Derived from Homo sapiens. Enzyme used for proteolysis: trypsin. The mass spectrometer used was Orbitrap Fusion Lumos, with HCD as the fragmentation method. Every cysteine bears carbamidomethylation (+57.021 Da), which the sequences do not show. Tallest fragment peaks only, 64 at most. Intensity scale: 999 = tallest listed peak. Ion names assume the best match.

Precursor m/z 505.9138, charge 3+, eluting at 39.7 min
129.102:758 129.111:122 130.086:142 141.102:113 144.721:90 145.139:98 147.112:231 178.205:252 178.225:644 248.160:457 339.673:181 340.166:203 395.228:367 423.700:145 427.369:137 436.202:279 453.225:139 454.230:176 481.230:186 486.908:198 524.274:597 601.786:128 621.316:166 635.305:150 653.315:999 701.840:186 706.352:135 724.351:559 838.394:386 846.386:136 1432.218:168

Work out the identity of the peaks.
147.112 (y1) | 248.160 (y2) | 395.228 (y3) | 524.274 (y4) | 653.315 (y5) | 724.351 (y6) | 838.394 (y7) | 436.202 (b3) | 339.673 (b4 2+) | 129.102 (y1-H2O) | 130.086 (y1-NH3) | 635.305 (y5-H2O) | 846.386 (b6-NH3) | 423.700 (b6-NH3 2+)

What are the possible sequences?
1) KFCK[GG]NAEEFTK: high, 95%